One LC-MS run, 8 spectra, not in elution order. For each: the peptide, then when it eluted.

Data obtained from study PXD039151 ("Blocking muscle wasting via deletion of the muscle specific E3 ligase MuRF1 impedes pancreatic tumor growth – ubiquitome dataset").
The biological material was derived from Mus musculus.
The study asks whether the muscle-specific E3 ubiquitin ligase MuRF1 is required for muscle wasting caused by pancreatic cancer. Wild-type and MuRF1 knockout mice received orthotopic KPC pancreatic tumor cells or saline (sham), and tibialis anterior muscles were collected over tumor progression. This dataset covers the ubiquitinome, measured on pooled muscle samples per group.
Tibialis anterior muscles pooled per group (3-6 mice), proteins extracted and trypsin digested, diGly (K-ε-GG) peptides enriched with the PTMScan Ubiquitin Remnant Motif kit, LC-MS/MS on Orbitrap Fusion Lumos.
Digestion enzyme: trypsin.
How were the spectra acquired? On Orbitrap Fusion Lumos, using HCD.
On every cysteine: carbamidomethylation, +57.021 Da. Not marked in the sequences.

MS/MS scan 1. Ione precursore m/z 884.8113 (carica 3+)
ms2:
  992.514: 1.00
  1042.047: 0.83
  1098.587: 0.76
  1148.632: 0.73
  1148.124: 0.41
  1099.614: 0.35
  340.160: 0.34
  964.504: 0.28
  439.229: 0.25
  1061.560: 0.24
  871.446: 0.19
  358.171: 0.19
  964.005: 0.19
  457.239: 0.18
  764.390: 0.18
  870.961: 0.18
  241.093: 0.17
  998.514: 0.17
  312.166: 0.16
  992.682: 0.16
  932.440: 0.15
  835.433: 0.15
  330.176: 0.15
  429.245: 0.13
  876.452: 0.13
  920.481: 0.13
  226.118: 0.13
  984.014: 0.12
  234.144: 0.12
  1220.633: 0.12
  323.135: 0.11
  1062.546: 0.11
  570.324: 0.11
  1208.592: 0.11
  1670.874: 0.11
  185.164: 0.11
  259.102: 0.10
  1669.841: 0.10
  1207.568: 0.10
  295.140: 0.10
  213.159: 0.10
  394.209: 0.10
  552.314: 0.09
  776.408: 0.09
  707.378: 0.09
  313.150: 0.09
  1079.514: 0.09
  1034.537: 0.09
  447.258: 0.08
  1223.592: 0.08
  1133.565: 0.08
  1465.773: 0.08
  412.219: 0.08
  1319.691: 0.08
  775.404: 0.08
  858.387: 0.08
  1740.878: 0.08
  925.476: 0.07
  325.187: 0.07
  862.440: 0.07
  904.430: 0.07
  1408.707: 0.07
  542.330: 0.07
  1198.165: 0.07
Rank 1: GGGSVVIVGSVAGFTRFPSLGPYNVSK
Confidence in the match: secure
Other contenders: n/a
What each peak is:
m/z 185.164: internal VI-CO
m/z 213.159: internal VI
m/z 234.144: y2
m/z 241.093: b4-H2O
m/z 259.102: b4
m/z 330.176: a5
m/z 340.160: b5-H2O
m/z 358.171: b5
m/z 429.245: y4-H2O
m/z 439.229: b6-H2O
m/z 447.258: y4
m/z 457.239: b6
m/z 542.330: a7
m/z 552.314: b7-H2O
m/z 570.324: b7
m/z 707.378: y6
m/z 764.390: y7
m/z 835.433: y15 2+
m/z 862.440: y16-NH3 2+
m/z 870.961: y16 2+
m/z 920.481: y17 2+
m/z 964.005: y18 2+
m/z 964.504: y9
m/z 984.014: y19-NH3 2+
m/z 992.514: y19 2+
m/z 1042.047: y20 2+
m/z 1061.560: y10
m/z 1098.587: y21 2+
m/z 1148.124: y22 2+
m/z 1148.632: y22 2+ iso1
m/z 1465.773: y13
m/z 1669.841: y15
m/z 1670.874: b18-H2O
m/z 1740.878: y16
Retention time: 74.0 min

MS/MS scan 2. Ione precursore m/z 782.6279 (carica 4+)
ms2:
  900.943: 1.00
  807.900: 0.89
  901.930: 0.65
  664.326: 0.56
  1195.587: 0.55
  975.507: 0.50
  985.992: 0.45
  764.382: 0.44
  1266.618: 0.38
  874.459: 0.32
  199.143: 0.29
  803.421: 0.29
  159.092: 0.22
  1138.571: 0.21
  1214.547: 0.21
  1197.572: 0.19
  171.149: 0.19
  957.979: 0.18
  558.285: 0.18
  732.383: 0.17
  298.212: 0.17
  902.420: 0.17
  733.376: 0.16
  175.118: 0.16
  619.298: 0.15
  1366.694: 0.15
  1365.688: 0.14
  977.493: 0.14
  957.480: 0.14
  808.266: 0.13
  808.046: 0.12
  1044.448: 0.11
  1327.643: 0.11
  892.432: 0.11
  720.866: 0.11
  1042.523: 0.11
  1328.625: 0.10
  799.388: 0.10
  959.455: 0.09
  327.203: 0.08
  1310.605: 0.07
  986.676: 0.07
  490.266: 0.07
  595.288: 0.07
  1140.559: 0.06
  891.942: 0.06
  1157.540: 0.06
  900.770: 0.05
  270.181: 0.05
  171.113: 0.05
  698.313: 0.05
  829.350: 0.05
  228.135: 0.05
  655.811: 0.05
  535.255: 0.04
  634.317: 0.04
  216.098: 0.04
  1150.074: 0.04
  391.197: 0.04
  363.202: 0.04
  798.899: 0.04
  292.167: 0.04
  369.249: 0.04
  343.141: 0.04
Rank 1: YKENYMSQLGIWSSIPDRPEHFHHR
Confidence in the match: secure
Other contenders: n/a
What each peak is:
m/z 159.092: W immonium
m/z 171.113: internal LG
m/z 175.118: y1
m/z 216.098: internal SQ
m/z 292.167: b2
m/z 535.255: b4
m/z 558.285: y8 2+
m/z 595.288: internal PDRPE
m/z 655.811: b11-NH3 2+
m/z 664.326: b11 2+
m/z 698.313: b5
m/z 720.866: y11 2+
m/z 733.376: y5
m/z 764.382: y12 2+
m/z 798.899: y13-H2O 2+
m/z 799.388: y13-NH3 2+
m/z 807.900: y13 2+
m/z 829.350: b6
m/z 891.942: b15-H2O 2+
m/z 892.432: b15-NH3 2+
m/z 900.943: b15 2+
m/z 957.480: y15 2+
m/z 957.979: y15 2+ iso1
m/z 959.455: y7
m/z 977.493: y16-NH3 2+
m/z 985.992: y16 2+
m/z 1042.523: y17 2+
m/z 1044.448: b8
m/z 1150.074: y19 2+
m/z 1157.540: b9
m/z 1214.547: b10
m/z 1266.618: b21 2+
m/z 1310.605: b11-NH3
m/z 1327.643: b11
Probably mixed in: VVVAGYTAALNCAVR/2 at m/z 782.42, with b2 199.143, b3 298.212, b4 369.249, y5 619.298, y6 732.383, y7 803.421, y8 874.459, y9 975.507, y10 1138.571, y11 1195.587
Retention time: 55.3 min

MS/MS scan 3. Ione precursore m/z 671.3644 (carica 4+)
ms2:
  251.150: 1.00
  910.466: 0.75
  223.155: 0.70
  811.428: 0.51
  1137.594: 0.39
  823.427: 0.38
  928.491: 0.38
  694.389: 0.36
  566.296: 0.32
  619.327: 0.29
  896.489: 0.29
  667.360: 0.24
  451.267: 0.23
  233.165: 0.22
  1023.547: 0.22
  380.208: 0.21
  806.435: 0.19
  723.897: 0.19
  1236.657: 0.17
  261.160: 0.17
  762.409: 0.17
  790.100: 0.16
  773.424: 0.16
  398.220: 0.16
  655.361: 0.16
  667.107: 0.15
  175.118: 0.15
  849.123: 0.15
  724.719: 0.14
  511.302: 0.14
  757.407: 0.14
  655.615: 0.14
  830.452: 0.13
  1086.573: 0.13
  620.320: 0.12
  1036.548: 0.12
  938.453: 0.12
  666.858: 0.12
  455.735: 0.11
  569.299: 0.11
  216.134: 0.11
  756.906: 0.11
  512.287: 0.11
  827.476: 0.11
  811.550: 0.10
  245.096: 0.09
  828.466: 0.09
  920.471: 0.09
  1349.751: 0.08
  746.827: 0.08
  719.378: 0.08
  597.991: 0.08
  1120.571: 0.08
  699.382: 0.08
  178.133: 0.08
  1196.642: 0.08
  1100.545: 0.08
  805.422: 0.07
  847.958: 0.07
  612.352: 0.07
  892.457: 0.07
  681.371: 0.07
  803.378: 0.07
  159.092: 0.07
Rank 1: HLFLTSKPM[Oxidation]VYLVNLSEKDYIR
Confidence in the match: secure
Other contenders: n/a
What each peak is:
m/z 175.118: y1
m/z 216.134: internal SK
m/z 223.155: a2
m/z 233.165: internal LF-CO
m/z 245.096: internal PM[Oxidation]
m/z 251.150: b2
m/z 261.160: internal LF
m/z 380.208: b3-H2O
m/z 398.220: b3
m/z 451.267: y3
m/z 455.735: y7 2+
m/z 511.302: b4
m/z 512.287: y8 2+
m/z 566.296: y4
m/z 569.299: y9 2+
m/z 612.352: b5
m/z 619.327: y15 3+
m/z 655.361: prec-CH4SO 4+
m/z 655.615: prec-CH4SO 4+ iso1
m/z 666.858: prec-H2O 4+
m/z 667.107: prec-NH3 4+
m/z 667.360: b11 2+
m/z 681.371: b6-H2O
m/z 694.389: y5
m/z 699.382: b6
m/z 719.378: internal PM[Oxidation]VYLV
m/z 723.897: b12 2+
m/z 724.719: y18 3+
m/z 756.906: y12 2+
m/z 757.407: y12 2+ iso1
m/z 762.409: y19 3+
m/z 773.424: b13 2+
m/z 805.422: y6-H2O
m/z 806.435: y13 2+
m/z 811.428: y20 3+
m/z 823.427: y6
m/z 827.476: b7
m/z 830.452: b14 2+
m/z 849.123: y21 3+
m/z 892.457: y7-H2O
m/z 896.489: y15-CH4SO 2+
m/z 910.466: y7
m/z 928.491: y15 2+
m/z 1023.547: y8
m/z 1086.573: y18 2+
m/z 1120.571: y9-NH3
m/z 1137.594: y9
m/z 1236.657: y10
m/z 1349.751: y11
Retention time: 62.8 min

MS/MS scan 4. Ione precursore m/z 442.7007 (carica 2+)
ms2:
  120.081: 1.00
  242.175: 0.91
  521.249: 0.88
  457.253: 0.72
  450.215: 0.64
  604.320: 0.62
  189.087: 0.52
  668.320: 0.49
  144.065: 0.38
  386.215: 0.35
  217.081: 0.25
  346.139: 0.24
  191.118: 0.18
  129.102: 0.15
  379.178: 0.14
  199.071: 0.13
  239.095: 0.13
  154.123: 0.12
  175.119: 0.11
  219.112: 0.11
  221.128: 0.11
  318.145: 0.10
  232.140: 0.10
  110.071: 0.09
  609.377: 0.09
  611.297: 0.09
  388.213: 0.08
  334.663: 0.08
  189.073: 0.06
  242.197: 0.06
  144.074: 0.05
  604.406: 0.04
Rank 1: DTFAAM[Oxidation]GR
Confidence in the match: secure
Other contenders: n/a
What each peak is:
m/z 120.081: F immonium
m/z 175.119: y1
m/z 189.087: a2
m/z 191.118: internal FA-CO
m/z 199.071: b2-H2O
m/z 217.081: b2
m/z 219.112: internal FA
m/z 232.140: y2
m/z 334.663: y6 2+
m/z 346.139: b3-H2O
m/z 379.178: y3
m/z 386.215: y4-CH4SO
m/z 450.215: y4
m/z 457.253: y5-CH4SO
m/z 521.249: y5
m/z 604.320: y6-CH4SO
m/z 668.320: y6
Retention time: 25.7 min

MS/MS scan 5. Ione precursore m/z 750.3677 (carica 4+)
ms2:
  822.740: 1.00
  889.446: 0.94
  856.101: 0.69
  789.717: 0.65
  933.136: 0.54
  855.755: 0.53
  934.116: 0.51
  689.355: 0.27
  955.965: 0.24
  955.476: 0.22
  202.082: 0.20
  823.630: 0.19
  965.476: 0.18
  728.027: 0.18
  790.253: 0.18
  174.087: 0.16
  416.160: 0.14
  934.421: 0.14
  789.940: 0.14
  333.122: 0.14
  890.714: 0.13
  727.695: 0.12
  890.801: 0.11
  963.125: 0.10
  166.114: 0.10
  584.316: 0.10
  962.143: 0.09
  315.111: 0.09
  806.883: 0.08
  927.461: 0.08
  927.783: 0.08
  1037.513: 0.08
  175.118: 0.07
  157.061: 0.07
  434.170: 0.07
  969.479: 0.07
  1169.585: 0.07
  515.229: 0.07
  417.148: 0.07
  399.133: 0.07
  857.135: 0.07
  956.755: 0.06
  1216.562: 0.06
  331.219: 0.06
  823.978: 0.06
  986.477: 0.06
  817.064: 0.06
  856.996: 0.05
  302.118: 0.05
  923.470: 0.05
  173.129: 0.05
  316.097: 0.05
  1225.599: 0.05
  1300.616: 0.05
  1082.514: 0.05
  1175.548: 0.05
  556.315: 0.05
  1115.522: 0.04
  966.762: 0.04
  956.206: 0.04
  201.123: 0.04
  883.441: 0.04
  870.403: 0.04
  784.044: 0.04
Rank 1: NSMTVVWDRPTVDGGSEINGYFLERR
Confidence in the match: secure
Other contenders: n/a
What each peak is:
m/z 166.114: y2 2+
m/z 173.129: internal TV-CO
m/z 174.087: a2
m/z 175.118: y1
m/z 201.123: internal TV
m/z 202.082: b2
m/z 315.111: b3-H2O
m/z 316.097: b3-NH3
m/z 331.219: y2
m/z 333.122: b3
m/z 416.160: b4-H2O
m/z 417.148: b4-NH3
m/z 434.170: b4
m/z 515.229: b5-H2O
m/z 556.315: y4-NH3
m/z 584.316: y9 2+
m/z 689.355: y18 3+
m/z 727.695: y19 3+
m/z 728.027: y19 3+ iso1
m/z 789.717: y20 3+
m/z 806.883: y14 2+
m/z 822.740: y21 3+
m/z 855.755: y22 3+
m/z 889.446: y23 3+
m/z 923.470: y7-NH3
m/z 933.136: y24 3+
m/z 955.476: y17 2+
m/z 962.143: y25 3+
m/z 1037.513: y8-NH3
m/z 1082.514: y19-NH3 2+
m/z 1175.548: y20-NH3 2+
Retention time: 62.0 min

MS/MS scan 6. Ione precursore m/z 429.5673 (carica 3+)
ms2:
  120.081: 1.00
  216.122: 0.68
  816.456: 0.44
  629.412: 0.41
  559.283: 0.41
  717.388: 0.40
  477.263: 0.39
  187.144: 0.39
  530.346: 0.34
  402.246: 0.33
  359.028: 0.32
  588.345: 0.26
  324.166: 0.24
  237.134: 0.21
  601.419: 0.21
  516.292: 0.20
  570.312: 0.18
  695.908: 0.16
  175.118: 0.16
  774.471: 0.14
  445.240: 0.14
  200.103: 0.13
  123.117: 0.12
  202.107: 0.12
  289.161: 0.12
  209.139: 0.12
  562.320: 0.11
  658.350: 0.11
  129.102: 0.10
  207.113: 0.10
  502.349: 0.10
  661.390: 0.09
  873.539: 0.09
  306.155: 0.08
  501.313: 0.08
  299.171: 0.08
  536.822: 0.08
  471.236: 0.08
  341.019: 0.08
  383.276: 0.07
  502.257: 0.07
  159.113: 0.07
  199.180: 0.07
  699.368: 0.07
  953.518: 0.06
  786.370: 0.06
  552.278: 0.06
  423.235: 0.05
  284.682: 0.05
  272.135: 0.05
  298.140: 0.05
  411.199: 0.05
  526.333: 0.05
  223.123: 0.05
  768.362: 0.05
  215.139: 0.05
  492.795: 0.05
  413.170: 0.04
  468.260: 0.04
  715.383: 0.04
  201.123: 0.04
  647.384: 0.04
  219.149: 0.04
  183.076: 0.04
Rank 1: FSVHVESVLNR
Confidence in the match: secure
Other contenders: n/a
What each peak is:
m/z 120.081: F immonium
m/z 175.118: y1
m/z 207.113: a2
m/z 272.135: y2-NH3
m/z 289.161: y2
m/z 306.155: internal SVH-H2O
m/z 324.166: internal SVH
m/z 402.246: y3
m/z 423.235: internal SVHV
m/z 468.260: y8-H2O 2+
m/z 471.236: b4
m/z 477.263: y8 2+
m/z 501.313: y4
m/z 570.312: b5
m/z 588.345: y5
m/z 699.368: y6-H2O
m/z 717.388: y6
m/z 768.362: b7-H2O
m/z 786.370: b7
m/z 816.456: y7
m/z 953.518: y8
Probably mixed in: TIAQVLVHLHR/3 at m/z 429.60, with b2 215.139, y4 562.320, y5 661.390, y6 774.471, y7 873.539
Retention time: 51.4 min

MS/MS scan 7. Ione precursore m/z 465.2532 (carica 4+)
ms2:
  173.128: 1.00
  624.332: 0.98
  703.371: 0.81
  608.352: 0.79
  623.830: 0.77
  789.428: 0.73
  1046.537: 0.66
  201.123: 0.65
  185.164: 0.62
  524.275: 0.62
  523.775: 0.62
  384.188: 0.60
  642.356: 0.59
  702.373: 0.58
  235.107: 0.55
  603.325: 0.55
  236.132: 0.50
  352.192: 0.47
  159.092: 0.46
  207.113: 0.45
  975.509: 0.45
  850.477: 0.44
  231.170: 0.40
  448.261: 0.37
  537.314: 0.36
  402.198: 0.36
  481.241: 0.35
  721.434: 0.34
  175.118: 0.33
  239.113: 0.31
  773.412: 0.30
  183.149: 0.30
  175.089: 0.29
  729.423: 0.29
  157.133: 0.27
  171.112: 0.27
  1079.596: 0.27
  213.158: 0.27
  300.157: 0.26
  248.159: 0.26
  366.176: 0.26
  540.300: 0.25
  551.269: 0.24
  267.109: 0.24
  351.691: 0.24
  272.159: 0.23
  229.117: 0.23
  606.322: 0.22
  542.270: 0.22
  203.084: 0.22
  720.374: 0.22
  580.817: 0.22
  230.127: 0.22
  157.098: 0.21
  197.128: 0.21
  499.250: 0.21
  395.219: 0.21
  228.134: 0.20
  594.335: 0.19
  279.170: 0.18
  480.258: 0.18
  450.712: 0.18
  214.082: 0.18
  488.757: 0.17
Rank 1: VAGSSPISIAWFHEKTK
Confidence in the match: secure
Other contenders: n/a
What each peak is:
m/z 159.092: W immonium
m/z 171.112: b2
m/z 228.134: b3
m/z 248.159: y2
m/z 272.159: internal SIA
m/z 384.188: b5-H2O
m/z 395.219: y6 2+
m/z 402.198: b5
m/z 481.241: b6-H2O
m/z 499.250: b6
m/z 523.775: y8 2+
m/z 524.275: y8 2+ iso1
m/z 542.270: internal FHEK
m/z 623.830: y10 2+
m/z 624.332: y10 2+ iso1
m/z 642.356: y5
m/z 789.428: y6
m/z 975.509: y7
m/z 1046.537: y8
Retention time: 57.2 min

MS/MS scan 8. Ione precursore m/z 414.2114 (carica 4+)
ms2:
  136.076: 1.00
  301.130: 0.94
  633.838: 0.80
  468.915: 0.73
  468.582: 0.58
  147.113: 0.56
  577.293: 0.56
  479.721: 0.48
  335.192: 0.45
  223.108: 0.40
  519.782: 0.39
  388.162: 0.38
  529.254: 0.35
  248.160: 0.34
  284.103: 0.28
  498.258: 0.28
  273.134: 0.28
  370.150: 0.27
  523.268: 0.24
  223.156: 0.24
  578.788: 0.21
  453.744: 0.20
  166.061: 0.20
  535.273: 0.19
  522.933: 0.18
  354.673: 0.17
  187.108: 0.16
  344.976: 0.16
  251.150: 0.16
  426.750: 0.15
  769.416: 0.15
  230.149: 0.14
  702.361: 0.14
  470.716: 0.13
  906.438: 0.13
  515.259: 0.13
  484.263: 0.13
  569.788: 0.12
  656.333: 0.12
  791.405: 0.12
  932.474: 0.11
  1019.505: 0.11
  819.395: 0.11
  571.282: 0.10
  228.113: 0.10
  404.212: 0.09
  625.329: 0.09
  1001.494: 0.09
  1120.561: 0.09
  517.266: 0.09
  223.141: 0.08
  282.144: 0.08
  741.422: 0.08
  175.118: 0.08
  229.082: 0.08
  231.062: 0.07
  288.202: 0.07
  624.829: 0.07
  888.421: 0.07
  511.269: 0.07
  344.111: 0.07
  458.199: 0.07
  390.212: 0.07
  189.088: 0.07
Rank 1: SYHIDADRVVYSTK
Confidence in the match: secure
Other contenders: n/a
What each peak is:
m/z 136.076: Y immonium
m/z 147.113: y1
m/z 189.088: internal ST
m/z 223.108: a2
m/z 223.156: internal HI-CO
m/z 230.149: y2-H2O
m/z 248.160: y2
m/z 251.150: internal HI
m/z 273.134: internal YH-CO
m/z 301.130: internal YH
m/z 335.192: y3
m/z 370.150: b3-H2O
m/z 388.162: b3
m/z 426.750: y7 2+
m/z 458.199: internal DADR
m/z 468.582: y12 3+
m/z 468.915: y12 3+ iso1
m/z 470.716: b8-H2O 2+
m/z 479.721: b8 2+
m/z 484.263: y8 2+
m/z 498.258: y4
m/z 511.269: y9-NH3 2+
m/z 519.782: y9 2+
m/z 522.933: y13 3+
m/z 523.268: y13 3+ iso1
m/z 529.254: b9 2+
m/z 569.788: b10-H2O 2+
m/z 577.293: y10 2+
m/z 578.788: b10 2+
m/z 624.829: y11-H2O 2+
m/z 625.329: y11-NH3 2+
m/z 633.838: y11 2+
m/z 702.361: y12 2+
Retention time: 40.3 min